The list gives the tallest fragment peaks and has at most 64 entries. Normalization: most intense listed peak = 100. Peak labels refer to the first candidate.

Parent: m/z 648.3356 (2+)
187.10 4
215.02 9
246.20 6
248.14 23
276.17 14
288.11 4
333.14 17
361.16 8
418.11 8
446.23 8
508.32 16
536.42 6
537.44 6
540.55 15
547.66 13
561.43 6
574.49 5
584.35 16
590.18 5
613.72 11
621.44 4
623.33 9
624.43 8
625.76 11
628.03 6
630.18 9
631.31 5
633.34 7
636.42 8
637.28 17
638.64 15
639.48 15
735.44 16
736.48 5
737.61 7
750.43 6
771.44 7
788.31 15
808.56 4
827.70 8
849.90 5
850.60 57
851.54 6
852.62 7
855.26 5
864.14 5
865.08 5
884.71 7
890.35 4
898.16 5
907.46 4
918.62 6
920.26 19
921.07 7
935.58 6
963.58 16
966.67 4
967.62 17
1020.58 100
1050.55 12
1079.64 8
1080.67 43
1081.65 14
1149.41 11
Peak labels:
246.20  y_2 +VK
361.16  y_3 +D
508.32  y_4 +F
621.44  y_5 +L
735.44  y_6 +N
850.60  y_7 +D
963.58  y_8 +I
1020.58  y_9 +G
584.35  y_10++ +F
276.17  b_2 +(cam)-AF
333.14  b_3 +G
446.23  b_4 +I
561.43  b_5 +D
788.31  b_7 +NL
935.58  b_8 +F
1050.55  b_9 +D
771.44  b_7-NH3
248.14  a_2
907.46  a_8
736.48  y_6 iso1
851.54  y_7 iso1
ID: (cam)-AFGIDNLFDVK
Match confidence: good
Also possible: n/a
Modifications: carbamidomethylation on the N-terminus; Formula: C60H90N14O18; Precursor mass error: +0.7 ppm; Backbone bonds with an ion: 9 of 10; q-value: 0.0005; Protein match: Protein translocase subunit SecA (secA, P28366); Organism: Bacillus subtilis; Precursor neutral mass: 1294.657 Da; Order taken from the database: V10-K11

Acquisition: The biological material was derived from Bacillus subtilis subsp. subtilis str. 168. Recorded for this sample: strain: 168 trp+; material: cells; extract: trypsin digest; method: LTQ Orbitrap Elite, CID. Proteolysis was carried out with trypsin. For these spectra the fragmentation method was CID. MS2 resolution: low (0.5 m/z tolerance).